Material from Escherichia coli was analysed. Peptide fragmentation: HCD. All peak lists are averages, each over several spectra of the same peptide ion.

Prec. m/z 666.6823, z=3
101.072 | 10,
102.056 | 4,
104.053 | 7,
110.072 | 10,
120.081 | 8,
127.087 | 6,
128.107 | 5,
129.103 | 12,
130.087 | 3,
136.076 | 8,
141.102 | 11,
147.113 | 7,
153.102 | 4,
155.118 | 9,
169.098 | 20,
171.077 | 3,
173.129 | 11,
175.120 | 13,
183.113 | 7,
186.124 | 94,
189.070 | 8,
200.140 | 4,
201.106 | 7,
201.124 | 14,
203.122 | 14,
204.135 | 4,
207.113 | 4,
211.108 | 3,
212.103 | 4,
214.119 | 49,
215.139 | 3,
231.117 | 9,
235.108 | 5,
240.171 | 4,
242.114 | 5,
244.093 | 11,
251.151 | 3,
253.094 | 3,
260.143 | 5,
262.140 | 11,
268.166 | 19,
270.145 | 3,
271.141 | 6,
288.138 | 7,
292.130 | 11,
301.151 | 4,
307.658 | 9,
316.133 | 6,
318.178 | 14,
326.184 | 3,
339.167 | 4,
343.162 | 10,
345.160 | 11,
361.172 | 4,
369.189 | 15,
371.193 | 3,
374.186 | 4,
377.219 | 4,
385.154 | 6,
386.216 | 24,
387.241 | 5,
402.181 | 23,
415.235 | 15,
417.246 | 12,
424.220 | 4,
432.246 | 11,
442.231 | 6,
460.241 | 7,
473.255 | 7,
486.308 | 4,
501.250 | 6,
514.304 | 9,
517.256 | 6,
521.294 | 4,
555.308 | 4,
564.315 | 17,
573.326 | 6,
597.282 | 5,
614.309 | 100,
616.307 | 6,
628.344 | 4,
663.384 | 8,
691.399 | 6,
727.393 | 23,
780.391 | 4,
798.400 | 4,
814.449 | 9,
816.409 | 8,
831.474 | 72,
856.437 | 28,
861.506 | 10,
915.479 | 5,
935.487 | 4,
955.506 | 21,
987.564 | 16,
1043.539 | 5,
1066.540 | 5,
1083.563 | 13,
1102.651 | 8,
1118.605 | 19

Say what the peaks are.
y1+ +R (175.120), y3+ +PN (386.216), y4+ +M (517.256), y5+ +P (614.309), y5++ (307.658), y6+ +L (727.393), y7+ +E (856.437), y8+ +V (955.506), y9+ +Q (1083.563), b2+ +VT (201.124), b5+ +STA (460.241), b6+ +I (573.326), b8+ +DQ (816.409), b9+ +V (915.479), b10+ +Q (1043.539), y3-NH3+ (369.189), y5-NH3+ (597.282), y9-NH3+ (1066.540), b2-H2O+ (183.113), b3-H2O+ (270.145), b4-H2O+ (371.193), b5-H2O+ (442.231), b8-H2O+ (798.400), a2+ (173.129), a5+ (432.246), internal DQV (343.162), internal TSTA (361.172), imm. Q (101.072), imm. E (102.056), imm. M (104.053)

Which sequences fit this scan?
VTSTAIDQVQVELPMPNR, probability 0.99

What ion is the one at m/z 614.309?
m/z 614.309 is assigned as y5+, that is, the last 5 residues (PMPNR), charge 1+.

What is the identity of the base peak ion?
m/z 614.309 is y5+: the last 5 residues (PMPNR), charge 1+.

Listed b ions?
b2, b5, b6, b8, b9 and b10.

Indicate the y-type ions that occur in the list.
y1, y3, y4, y5, y6, y7, y8 and y9.